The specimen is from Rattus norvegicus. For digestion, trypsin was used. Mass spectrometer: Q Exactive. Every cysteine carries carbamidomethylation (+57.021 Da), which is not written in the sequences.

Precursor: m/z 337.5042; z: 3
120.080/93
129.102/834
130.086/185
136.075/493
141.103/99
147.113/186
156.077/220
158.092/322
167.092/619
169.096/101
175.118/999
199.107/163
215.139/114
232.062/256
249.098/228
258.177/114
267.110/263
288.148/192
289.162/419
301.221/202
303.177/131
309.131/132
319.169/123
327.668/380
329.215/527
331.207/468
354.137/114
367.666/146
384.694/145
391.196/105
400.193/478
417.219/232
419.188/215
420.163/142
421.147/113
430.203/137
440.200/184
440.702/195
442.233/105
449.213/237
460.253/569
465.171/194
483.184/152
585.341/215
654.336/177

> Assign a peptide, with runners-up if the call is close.
LENGHGLDR [99%]

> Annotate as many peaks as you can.
158.09	y1-NH3
175.12	y1
215.14	a2
309.13	NGH internal
327.67	y6 2+
384.69	y7 2+
440.20	y8-H2O 2+
440.70	y8-NH3 2+
442.23	y4-H2O
449.21	y8 2+
460.25	y4
654.34	y6